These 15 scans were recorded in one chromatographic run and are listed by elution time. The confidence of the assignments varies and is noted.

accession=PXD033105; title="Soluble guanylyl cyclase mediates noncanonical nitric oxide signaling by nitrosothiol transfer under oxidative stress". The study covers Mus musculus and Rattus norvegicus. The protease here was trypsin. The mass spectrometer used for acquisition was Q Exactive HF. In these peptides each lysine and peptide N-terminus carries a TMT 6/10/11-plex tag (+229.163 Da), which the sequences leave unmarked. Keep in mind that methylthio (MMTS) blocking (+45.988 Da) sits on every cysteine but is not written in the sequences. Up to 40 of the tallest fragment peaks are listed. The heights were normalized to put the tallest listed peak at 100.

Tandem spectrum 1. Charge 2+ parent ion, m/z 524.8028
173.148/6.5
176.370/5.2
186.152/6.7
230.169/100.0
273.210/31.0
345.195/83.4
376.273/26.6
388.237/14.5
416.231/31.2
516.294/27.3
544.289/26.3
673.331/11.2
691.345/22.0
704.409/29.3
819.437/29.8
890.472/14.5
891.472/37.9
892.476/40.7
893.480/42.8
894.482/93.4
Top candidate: none found

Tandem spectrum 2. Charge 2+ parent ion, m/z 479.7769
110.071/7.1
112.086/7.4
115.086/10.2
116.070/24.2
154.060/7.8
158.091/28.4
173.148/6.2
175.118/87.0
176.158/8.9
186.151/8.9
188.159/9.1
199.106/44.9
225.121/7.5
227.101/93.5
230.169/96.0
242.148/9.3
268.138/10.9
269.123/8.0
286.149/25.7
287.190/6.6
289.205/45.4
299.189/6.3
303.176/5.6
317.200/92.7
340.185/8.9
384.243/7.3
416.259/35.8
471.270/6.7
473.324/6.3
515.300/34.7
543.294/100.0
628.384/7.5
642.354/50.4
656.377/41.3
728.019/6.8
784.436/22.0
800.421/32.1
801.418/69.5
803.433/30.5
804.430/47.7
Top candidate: not identified

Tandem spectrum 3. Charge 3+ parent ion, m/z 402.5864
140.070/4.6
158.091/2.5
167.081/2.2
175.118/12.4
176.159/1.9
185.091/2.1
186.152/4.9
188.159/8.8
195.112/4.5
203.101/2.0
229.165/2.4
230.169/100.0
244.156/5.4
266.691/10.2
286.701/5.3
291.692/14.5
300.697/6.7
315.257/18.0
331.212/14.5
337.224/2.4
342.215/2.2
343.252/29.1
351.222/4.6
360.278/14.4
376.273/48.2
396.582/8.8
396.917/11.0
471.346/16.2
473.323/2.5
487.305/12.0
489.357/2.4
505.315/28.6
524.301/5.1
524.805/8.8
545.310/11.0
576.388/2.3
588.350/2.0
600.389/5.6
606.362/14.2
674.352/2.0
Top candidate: TVGLTEK, leaning; alternatively ITGVTEK, doubtful
Fragment assignments for the first candidate:
230.169	whole tag
244.156	y(2)-H2O^2
351.222	y(4)-H2O^2
376.273	y(1)
396.582	prec-H2O^3
396.917	prec-H2O^3+i
487.305	b(3)
505.315	y(2)
588.350	y(3)-H2O
600.389	b(4)
606.362	y(3)

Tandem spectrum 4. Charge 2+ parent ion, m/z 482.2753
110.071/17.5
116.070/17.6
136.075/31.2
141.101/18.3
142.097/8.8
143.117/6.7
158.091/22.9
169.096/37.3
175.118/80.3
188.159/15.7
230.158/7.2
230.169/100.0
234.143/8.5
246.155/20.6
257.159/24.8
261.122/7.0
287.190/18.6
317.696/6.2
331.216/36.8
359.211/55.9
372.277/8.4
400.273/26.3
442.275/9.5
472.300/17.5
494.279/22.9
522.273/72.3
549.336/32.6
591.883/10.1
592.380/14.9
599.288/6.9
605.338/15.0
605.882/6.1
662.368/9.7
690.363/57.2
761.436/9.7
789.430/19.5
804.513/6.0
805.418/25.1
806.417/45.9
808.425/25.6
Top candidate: no peptide assigned

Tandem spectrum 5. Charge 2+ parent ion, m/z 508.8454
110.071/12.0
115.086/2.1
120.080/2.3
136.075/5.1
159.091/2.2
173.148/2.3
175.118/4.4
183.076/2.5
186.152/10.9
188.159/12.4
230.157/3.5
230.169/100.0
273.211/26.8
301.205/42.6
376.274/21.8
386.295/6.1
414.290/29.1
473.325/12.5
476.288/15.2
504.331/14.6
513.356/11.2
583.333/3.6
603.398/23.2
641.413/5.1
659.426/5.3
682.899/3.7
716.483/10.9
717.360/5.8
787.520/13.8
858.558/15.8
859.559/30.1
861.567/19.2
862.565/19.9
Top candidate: unidentified

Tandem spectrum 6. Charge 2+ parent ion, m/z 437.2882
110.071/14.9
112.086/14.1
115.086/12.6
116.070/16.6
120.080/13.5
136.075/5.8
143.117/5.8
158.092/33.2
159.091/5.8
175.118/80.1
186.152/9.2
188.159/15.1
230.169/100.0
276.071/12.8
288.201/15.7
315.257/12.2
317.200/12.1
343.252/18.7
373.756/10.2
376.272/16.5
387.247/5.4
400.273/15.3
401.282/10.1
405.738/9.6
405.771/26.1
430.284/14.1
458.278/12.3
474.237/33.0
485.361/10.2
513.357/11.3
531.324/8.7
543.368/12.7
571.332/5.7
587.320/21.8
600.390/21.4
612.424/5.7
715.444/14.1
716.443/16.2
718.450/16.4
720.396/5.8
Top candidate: unidentified

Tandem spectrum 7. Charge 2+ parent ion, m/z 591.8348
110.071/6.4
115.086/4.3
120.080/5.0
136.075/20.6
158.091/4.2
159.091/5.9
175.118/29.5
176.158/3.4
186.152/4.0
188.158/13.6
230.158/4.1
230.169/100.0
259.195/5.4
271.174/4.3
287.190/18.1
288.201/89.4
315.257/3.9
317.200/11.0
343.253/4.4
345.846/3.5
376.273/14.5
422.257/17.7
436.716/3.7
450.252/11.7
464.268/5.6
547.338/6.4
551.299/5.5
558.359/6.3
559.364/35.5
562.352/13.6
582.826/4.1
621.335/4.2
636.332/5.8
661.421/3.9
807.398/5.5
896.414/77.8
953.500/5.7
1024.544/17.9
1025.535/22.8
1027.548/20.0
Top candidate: unidentified

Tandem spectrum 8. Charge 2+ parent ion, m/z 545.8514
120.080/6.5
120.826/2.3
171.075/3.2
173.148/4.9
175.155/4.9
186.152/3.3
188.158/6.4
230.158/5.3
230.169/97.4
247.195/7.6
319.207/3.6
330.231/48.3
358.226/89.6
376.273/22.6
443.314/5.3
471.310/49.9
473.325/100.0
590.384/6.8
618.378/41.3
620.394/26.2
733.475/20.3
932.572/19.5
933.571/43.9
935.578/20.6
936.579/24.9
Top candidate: not identified

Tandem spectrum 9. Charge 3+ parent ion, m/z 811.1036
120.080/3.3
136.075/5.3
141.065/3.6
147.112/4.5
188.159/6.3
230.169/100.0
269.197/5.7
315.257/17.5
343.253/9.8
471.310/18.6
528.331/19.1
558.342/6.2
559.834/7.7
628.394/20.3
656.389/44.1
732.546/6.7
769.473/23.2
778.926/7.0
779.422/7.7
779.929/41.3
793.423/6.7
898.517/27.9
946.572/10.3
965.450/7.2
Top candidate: unknown

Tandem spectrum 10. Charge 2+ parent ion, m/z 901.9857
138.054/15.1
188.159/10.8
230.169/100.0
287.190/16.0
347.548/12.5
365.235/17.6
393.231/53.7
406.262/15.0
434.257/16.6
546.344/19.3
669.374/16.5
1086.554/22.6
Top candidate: unknown

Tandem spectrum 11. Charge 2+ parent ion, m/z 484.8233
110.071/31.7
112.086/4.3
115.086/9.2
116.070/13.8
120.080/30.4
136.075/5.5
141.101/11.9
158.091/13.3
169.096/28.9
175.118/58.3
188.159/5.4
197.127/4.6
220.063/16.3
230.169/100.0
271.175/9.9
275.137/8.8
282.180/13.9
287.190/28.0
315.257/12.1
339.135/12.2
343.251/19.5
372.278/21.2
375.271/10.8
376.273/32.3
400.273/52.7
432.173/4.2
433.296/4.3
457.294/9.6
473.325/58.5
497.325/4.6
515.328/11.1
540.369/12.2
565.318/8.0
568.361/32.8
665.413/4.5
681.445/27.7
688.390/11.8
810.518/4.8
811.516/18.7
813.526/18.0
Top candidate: GLPALLR, leaning; alternatively GIPALLR, doubtful
Fragment assignments for the first candidate:
112.086	R-NH3 immonium
158.091	y(1)-NH3
175.118	y(1)
230.169	whole tag
271.175	y(2)-NH3
282.180	int(LPA)
287.190	b(1)
372.278	a(2)
400.273	b(2)
497.325	b(3)
540.369	a(4)
568.361	b(4)
681.445	b(5)

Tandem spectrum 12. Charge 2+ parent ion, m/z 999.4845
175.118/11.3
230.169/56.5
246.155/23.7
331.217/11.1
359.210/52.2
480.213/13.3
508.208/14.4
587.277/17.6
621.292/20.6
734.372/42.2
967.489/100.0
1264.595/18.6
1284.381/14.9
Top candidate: ECILPGGETAGDM(+15.99)GK, fairly confident
Fragment assignments:
230.169	whole tag
331.217	a(1)
359.210	b(1)
480.213	a(2)
508.208	b(2)
621.292	b(3)
734.372	b(4)
967.489	prec-CH4SO^2
1264.595	y(11)

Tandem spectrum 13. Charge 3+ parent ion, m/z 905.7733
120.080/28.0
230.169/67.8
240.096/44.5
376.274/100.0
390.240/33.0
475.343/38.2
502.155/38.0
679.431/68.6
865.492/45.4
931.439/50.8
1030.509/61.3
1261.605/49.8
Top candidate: GGGSGGGTGGGVTEEQEGFADGFVK, fairly confident
Fragment assignments:
120.080	F immonium
230.169	whole tag
376.274	y(1)
475.343	y(2)
679.431	y(4)
865.492	y(6)
931.439	b(11)
1030.509	b(12)

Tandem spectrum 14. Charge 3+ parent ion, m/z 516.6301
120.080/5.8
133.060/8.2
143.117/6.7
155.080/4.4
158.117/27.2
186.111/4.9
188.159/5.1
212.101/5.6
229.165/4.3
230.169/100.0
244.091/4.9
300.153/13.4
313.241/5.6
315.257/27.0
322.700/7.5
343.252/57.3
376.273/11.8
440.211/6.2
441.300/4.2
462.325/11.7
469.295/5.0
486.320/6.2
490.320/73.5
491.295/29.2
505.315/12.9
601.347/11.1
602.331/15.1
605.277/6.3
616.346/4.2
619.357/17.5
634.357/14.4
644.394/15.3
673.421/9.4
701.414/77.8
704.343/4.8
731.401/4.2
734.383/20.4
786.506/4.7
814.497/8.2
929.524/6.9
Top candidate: VIQMIDENK, leaning
Fragment assignments:
230.169	whole tag
376.273	y(1)
490.320	y(2)
601.347	y(3)-H2O
602.331	y(3)-NH3
619.357	y(3)
673.421	a(4)
701.414	b(4)
734.383	y(4)
786.506	a(5)
814.497	b(5)
929.524	b(6)

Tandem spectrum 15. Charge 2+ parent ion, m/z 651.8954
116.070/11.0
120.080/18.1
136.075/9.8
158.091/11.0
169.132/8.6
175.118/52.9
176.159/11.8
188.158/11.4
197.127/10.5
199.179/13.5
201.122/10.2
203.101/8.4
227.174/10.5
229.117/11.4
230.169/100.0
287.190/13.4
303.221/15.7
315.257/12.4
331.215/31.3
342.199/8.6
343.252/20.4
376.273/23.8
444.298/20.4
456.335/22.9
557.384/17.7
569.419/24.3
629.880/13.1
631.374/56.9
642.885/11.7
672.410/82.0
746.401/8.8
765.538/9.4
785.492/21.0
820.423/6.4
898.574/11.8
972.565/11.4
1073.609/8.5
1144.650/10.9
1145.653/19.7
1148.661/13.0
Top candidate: DLTLLITER, tentative; alternatively ILTLTEVER, doubtful
Fragment assignments for the first candidate:
158.091	y(1)-NH3
175.118	y(1)
230.169	whole tag
631.374	y(5)
642.885	prec-H2O^2
672.410	b(4)
785.492	b(5)
898.574	b(6)